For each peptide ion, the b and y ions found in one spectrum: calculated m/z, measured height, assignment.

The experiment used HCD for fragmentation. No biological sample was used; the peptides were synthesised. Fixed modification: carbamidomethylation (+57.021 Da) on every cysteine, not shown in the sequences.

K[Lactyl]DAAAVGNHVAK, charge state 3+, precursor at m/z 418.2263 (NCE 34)
625.342; 1.000 "y6"
147.113; 0.708 "y1"
387.187; 0.693 "b3"
316.150; 0.399 "b2"
724.410; 0.377 "y7"
795.447; 0.277 "y8"
458.225; 0.261 "b4"
218.150; 0.253 "y2"
454.277; 0.201 "y4"
317.218; 0.194 "y3"
529.262; 0.187 "b5"
362.709; 0.171 "y7^2"
398.227; 0.142 "y8^2"
568.320; 0.122 "y5"
866.484; 0.112 "y9"
468.730; 0.084 "b9^2"
313.174; 0.077 "y6^2"
159.113; 0.043 "y3^2"

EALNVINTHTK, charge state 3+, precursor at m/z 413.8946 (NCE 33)
600.310; 1.000 "y5"
713.394; 0.981 "y6"
385.219; 0.464 "y3"
486.267; 0.416 "y4"
147.113; 0.243 "y1"
201.087; 0.242 "b2"
248.160; 0.224 "y2"
812.462; 0.146 "y7"
357.201; 0.129 "y6^2"
428.214; 0.098 "b4"
527.282; 0.097 "b5"
926.505; 0.067 "y8"
314.171; 0.052 "b3"
300.659; 0.044 "y5^2"
406.735; 0.035 "y7^2"

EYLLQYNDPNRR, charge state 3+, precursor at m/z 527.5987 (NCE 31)
588.299; 1.000 "y9^2"
531.757; 0.657 "y8^2"
271.662; 0.640 "y4^2"
644.841; 0.598 "y10^2"
467.728; 0.543 "y7^2"
542.316; 0.427 "y4"
175.119; 0.289 "y1"
293.113; 0.148 "b2"
386.196; 0.136 "y6^2"
519.281; 0.092 "b4"
726.373; 0.055 "y11^2"
329.175; 0.037 "y5^2"
406.197; 0.031 "b3"
810.403; 0.020 "b6"
771.386; 0.016 "y6"
331.220; 0.014 "y2"
657.343; 0.006 "y5"
1175.592; 0.002 "y9"

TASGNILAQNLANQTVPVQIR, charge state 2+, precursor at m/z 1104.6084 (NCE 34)
612.383; 1.000 "y5"
1551.860; 0.336 "y14"
1125.637; 0.288 "y10"
175.119; 0.240 "y1"
1352.765; 0.209 "y12"
1480.823; 0.202 "y13"
1664.944; 0.192 "y15"
1054.600; 0.157 "y9"
1238.722; 0.138 "y11"
812.499; 0.112 "y7"
544.273; 0.104 "b6"
416.262; 0.096 "y3"
711.451; 0.087 "y6"
288.203; 0.073 "y2"
940.557; 0.063 "y8"
431.188; 0.060 "b5"
173.092; 0.042 "b2"
260.124; 0.029 "b3"
657.357; 0.027 "b7"

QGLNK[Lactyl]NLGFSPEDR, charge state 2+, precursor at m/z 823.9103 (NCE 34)
807.363; 1.000 "y7"
175.119; 0.522 "y1"
516.241; 0.439 "y4"
920.447; 0.401 "y8"
603.273; 0.393 "y5"
1034.490; 0.383 "y9"
1234.606; 0.222 "y10"
1348.649; 0.221 "y11"
750.342; 0.182 "y6"
290.146; 0.169 "y2"
186.087; 0.151 "b2"
299.171; 0.124 "b3"
413.214; 0.083 "b4"
613.330; 0.065 "b5"
1461.733; 0.057 "y12"
1518.755; 0.050 "y13"
727.373; 0.029 "b6"
897.479; 0.022 "b8"
419.188; 0.017 "y3"

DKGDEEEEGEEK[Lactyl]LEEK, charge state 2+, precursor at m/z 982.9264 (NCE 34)
518.282; 1.000 "y4"
1162.547; 0.950 "y9"
276.155; 0.925 "y2"
718.398; 0.835 "y5"
1033.505; 0.773 "y8"
405.198; 0.669 "y3"
147.113; 0.660 "y1"
244.129; 0.653 "b2"
416.178; 0.577 "b4"
1420.633; 0.509 "y11"
847.441; 0.486 "y6"
1118.412; 0.477 "b10"
1247.455; 0.474 "b11"
803.305; 0.462 "b7"

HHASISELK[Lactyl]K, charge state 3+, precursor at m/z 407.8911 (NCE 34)
147.113; 1.000 "y1"
347.229; 0.899 "y2"
275.125; 0.736 "b2"
460.313; 0.462 "y3"
433.194; 0.359 "b4"
676.388; 0.264 "y5"
217.101; 0.170 "b4^2"
138.066; 0.152 "b2^2"
589.356; 0.146 "y4"
346.162; 0.121 "b3"

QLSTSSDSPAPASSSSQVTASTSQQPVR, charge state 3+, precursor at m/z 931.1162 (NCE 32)
1074.554; 1.000 "y10"
175.119; 0.643 "y1"
903.405; 0.628 "b9"
974.443; 0.603 "b10"
371.240; 0.539 "y3"
902.469; 0.444 "y8"
714.389; 0.436 "y6"
1173.622; 0.349 "y11"
973.506; 0.286 "y9"
627.357; 0.181 "y5"
1142.532; 0.143 "b12"
329.182; 0.091 "b3"
274.187; 0.061 "y2"
719.321; 0.058 "b7"
993.498; 0.051 "y20^2"
1316.596; 0.028 "b14"
815.437; 0.023 "y7"
242.150; 0.020 "b2"
430.230; 0.018 "b4"
499.299; 0.017 "y4"
806.353; 0.017 "b8"

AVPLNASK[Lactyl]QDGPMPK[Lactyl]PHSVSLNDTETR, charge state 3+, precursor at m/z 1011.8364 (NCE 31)
969.473; 1.000 "y17^2"
826.916; 0.774 "y14^2"
1234.590; 0.512 "y21^2"
678.331; 0.482 "y12^2"
1026.986; 0.390 "y18^2"
1355.655; 0.385 "y12"
940.962; 0.352 "y16^2"
1091.016; 0.345 "y19^2"
1327.130; 0.329 "y23^2"
1270.108; 0.312 "y22^2"
171.113; 0.312 "b2"
1432.198; 0.253 "y25^2"
506.257; 0.243 "y4"
276.167; 0.228 "y2"
175.119; 0.209 "y1"
1191.074; 0.160 "y20^2"
935.443; 0.156 "y8"
1121.543; 0.128 "y10"
778.389; 0.127 "y13^2"
892.436; 0.121 "y15^2"
1034.511; 0.112 "y9"
1383.672; 0.095 "y24^2"
268.166; 0.074 "b3"
566.330; 0.065 "b6"
735.327; 0.052 "y6"
1258.602; 0.037 "y11"
848.411; 0.036 "y7"
1430.195; 0.032 "b26^2"
629.805; 0.027 "y11^2"
1652.824; 0.024 "y14"
381.250; 0.023 "b4"
1000.499; 0.022 "b18^2"
1937.939; 0.022 "y17"
495.293; 0.020 "b5"
653.362; 0.020 "b7"
981.536; 0.019 "b9"
577.296; 0.017 "b11^2"
853.478; 0.013 "b8"
1264.626; 0.009 "b23^2"
1381.678; 0.007 "b13"
1096.563; 0.004 "b10"
311.146; 0.004 "y5^2"

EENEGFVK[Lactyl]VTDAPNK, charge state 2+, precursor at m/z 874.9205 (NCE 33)
944.505; 1.000 "y8"
358.208; 0.892 "y3"
544.273; 0.686 "y5"
429.246; 0.471 "y4"
1205.568; 0.264 "b10"
259.092; 0.256 "b2"
147.113; 0.254 "y1"
744.389; 0.234 "y7"
645.320; 0.224 "y6"

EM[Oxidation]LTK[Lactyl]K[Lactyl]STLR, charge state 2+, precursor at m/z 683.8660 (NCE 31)
476.283; 1.000 "y4"
175.119; 0.899 "y1"
676.399; 0.847 "y5"
977.563; 0.762 "y7"
1090.647; 0.699 "y8"
277.085; 0.409 "b2"
876.515; 0.343 "y6"
288.203; 0.170 "y2"
390.169; 0.151 "b3"
489.285; 0.104 "y7^2"
389.251; 0.060 "y3"
491.217; 0.056 "b4"
438.761; 0.054 "y6^2"
545.827; 0.050 "y8^2"
619.345; 0.019 "y9^2"

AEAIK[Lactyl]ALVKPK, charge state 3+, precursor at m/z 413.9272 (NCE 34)
244.166; 1.000 "y2"
201.087; 0.702 "b2"
655.450; 0.656 "y6"
855.566; 0.406 "y7"
372.261; 0.336 "y3"
584.413; 0.286 "y5"
428.287; 0.278 "y7^2"
471.329; 0.195 "y4"
272.124; 0.168 "b3"
147.113; 0.154 "y1"
484.829; 0.046 "y8^2"
385.208; 0.041 "b4"
585.324; 0.033 "b5"

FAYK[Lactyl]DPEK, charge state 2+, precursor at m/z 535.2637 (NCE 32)
851.415; 1.000 "y6"
373.208; 0.964 "y3"
219.113; 0.577 "b2"
922.452; 0.486 "y7"
688.351; 0.358 "y5"
488.235; 0.276 "y4"
426.211; 0.214 "y6^2"
147.113; 0.195 "y1"
276.155; 0.082 "y2"
382.176; 0.032 "b3"
697.319; 0.031 "b5"
582.292; 0.030 "b4"
461.729; 0.016 "y7^2"
344.679; 0.008 "y5^2"
794.372; 0.004 "b6"